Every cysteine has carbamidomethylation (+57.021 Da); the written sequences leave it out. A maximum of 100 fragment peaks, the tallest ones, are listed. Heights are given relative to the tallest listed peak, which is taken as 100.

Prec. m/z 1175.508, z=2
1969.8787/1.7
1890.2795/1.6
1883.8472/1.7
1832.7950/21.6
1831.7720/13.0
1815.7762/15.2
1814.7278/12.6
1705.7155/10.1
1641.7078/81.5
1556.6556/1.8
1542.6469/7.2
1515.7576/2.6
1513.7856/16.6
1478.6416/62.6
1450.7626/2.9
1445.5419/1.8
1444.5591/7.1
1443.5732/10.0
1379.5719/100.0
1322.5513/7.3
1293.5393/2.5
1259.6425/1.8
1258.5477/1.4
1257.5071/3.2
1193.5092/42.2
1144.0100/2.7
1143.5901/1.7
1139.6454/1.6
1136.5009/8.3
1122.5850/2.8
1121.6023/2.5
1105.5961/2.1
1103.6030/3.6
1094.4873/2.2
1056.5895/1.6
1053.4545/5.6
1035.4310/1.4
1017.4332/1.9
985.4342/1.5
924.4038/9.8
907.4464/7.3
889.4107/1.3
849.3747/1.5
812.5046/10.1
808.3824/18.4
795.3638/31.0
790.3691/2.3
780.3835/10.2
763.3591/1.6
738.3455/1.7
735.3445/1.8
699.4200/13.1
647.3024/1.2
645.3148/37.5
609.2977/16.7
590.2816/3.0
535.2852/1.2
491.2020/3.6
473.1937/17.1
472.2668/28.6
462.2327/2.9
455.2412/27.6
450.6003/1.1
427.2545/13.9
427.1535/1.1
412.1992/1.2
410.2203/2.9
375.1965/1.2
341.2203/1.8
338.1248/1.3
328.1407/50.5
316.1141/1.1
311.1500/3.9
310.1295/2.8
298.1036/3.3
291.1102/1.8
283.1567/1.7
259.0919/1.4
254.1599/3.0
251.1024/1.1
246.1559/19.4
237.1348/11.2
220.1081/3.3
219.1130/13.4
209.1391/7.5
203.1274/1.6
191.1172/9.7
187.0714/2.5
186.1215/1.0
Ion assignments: y2+ = 246.16 | y3+ = 375.20 | y4+ = 462.23 | y5+ = 609.30 | y6+ = 738.35 | y7+ = 795.36 | y8+ = 924.40 | y9+ = 1053.45 | y11+ = 1257.51 | y13+ = 1443.57 | y14+ = 1542.65 | y15+ = 1705.72 | b2+ = 219.11 | b4+ = 455.24 | b5+ = 645.31 | b6+ = 808.38 | b7+ = 907.45 | y9-H2O+ = 1035.43 | y11-CH4SO+ = 1193.51 | y12-CH4SO+ = 1322.55 | y13-CH4SO+ = 1379.57 | y14-CH4SO+ = 1478.64 | y15-CH4SO+ = 1641.71 | y16-CH4SO+ = 1831.77 | b6-H2O+ = 790.37 | a2+ = 191.12 | a6+ = 780.38 | EEG-H2O internal = 298.10 | EEG internal = 316.11 | HW[Trp->Kynurenin]Y internal = 491.20
Best match: AFVHW[Trp->Kynurenin]YVGEGM[Oxidation]EEGEFSEAR (90%)
PTMs: oxidation to kynurenine on W5 and oxidation on M11
Theoretical neutral mass: 2349.0008 Da
Share of listed intensity explained: 64%
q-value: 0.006
Measured neutral mass: 2349.001 Da
Order taken from the database: A1-F2, V3-H4, G8-E9, G10-M11, A19-R20

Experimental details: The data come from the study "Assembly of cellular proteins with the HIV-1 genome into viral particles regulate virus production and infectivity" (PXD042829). Sample origin: Homo sapiens. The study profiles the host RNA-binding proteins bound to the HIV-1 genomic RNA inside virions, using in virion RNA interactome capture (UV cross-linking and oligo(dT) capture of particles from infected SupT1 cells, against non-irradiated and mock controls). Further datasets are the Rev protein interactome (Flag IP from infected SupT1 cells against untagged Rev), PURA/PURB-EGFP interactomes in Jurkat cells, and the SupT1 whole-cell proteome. The sample: strain: SupT1; material: Flag immunoprecipitate from cell lysate. Proteins were digested with trypsin. These spectra were measured on Q Exactive. Fragment m/z values are singly charged equivalents where a charge could be assigned, and as recorded otherwise.